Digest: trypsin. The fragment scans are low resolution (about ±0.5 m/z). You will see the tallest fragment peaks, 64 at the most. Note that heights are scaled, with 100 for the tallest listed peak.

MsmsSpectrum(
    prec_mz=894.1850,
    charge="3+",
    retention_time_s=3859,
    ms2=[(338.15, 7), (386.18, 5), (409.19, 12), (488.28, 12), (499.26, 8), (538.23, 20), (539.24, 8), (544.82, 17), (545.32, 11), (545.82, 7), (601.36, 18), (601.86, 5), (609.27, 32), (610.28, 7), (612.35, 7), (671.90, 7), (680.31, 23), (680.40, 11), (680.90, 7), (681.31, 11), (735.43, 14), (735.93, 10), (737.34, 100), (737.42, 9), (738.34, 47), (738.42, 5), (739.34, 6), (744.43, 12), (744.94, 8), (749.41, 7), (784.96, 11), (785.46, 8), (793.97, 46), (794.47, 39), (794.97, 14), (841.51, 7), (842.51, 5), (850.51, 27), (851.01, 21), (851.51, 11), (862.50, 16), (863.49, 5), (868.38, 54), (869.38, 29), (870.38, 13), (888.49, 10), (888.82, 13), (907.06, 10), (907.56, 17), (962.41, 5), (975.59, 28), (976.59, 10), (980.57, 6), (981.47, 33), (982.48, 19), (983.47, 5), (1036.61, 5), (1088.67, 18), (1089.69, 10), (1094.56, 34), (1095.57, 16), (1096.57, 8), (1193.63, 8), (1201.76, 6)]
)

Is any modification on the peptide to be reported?
None to report.

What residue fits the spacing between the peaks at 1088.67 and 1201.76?
Taking the difference yields 113.09, in agreement with leucine or isoleucine (L/I), residue mass 113.08.

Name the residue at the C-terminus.
Arginine, i.e. R.

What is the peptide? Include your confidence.
LVHAQSILLILGTQVLLMGAAEAYR - 0.99

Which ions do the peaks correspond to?
| m/z | ion |
|---|---|
| 338.15 | y2 |
| 409.19 | y3 |
| 488.28 | b9²⁺ |
| 538.23 | y4 |
| 539.24 | y4+i |
| 544.82 | b10²⁺ |
| 601.36 | b11²⁺ |
| 609.27 | y5 |
| 610.28 | y5+i |
| 680.31 | y6 |
| 680.90 | b13²⁺ |
| 735.43 | b14-H2O²⁺ |
| 737.34 | y7 |
| 744.43 | b14²⁺ |
| 749.41 | b7 |
| 784.96 | b15-H2O²⁺ |
| 793.97 | b15²⁺ |
| 841.51 | b16-H2O²⁺ |
| 850.51 | b16²⁺ |
| 862.50 | b8 |
| 863.49 | b8+i |
| 868.38 | y8 |
| 869.38 | y8+i |
| 888.49 | prec-H2O³⁺ |
| 907.56 | b17²⁺ |
| 975.59 | b9 |
| 976.59 | b9+i |
| 981.47 | y9 |
| 982.48 | y9+i |
| 1036.61 | b20²⁺ |
| 1088.67 | b10 |
| 1089.69 | b10+i |
| 1094.56 | y10 |
| 1095.57 | y10+i |
| 1193.63 | y11 |
| 1201.76 | b11 |

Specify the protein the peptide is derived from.
Chloroplast light-harvesting complex II protein Lhcbm5 (A4QPI2), residues 329 to 353 (shared; other genes: 1).

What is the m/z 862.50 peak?
m/z 862.50 is due to b8, that is, the first 8 residues (LVHAQSIL), charge 1+.

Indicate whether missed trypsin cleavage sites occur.
No site was missed.